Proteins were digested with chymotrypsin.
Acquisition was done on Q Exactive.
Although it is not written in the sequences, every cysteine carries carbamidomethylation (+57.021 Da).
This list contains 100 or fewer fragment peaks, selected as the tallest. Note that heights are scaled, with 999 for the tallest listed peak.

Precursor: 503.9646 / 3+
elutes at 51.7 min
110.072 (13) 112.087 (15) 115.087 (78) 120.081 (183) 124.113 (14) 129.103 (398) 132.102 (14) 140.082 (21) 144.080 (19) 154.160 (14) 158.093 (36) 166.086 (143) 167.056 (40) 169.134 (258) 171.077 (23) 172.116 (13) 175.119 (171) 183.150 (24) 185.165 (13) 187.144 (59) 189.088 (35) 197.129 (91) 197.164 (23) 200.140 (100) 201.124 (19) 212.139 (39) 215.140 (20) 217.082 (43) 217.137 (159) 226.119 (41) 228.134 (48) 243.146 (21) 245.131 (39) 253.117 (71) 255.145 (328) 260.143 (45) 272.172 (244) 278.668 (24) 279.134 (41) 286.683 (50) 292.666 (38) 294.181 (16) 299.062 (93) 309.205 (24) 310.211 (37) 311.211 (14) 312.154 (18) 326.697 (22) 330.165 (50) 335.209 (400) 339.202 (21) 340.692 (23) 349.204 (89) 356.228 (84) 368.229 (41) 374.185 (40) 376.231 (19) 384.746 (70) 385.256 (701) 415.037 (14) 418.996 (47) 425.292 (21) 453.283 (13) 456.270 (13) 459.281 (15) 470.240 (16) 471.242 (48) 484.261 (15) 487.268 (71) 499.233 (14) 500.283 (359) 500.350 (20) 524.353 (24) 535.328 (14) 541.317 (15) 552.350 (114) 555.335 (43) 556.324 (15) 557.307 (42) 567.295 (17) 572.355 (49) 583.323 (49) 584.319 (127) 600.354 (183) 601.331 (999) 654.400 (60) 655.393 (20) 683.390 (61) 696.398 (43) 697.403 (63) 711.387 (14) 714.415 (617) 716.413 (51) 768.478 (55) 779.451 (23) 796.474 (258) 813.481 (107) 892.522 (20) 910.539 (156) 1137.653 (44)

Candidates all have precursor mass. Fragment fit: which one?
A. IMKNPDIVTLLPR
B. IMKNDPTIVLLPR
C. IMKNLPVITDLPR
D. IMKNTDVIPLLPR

C.

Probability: 99%
Marked peaks:
mz,ion
112.087,R-NH3 immonium
158.093,y_1-NH3
169.134,int. PV-CO
175.119,y_1
187.144,int. IT-CO
189.088,int. TD-CO
197.129,int. PV
200.140,int. NL-CO
215.140,int. IT
217.082,int. TD
217.137,a_2
228.134,int. NL
243.146,int. KN
245.131,b_2
255.145,y_2-NH3
260.143,int. MK
272.172,y_2
310.211,int. LPV
312.154,int. ITD-H2O
330.165,int. ITD
340.692,b_6-NH3++
349.204,b_6++
356.228,int. KNL
368.229,y_3-NH3
374.185,int. MKN
385.256,y_3
453.283,int. KNLP
470.240,b_4-NH3
487.268,b_4
500.283,y_4
572.355,a_5
583.323,b_5-NH3
600.354,b_5
601.331,y_5
696.398,y_6-H2O
697.403,b_6
714.415,y_6
768.478,a_7
779.451,b_7-NH3
796.474,b_7
813.481,y_7
910.539,y_8
1137.653,y_10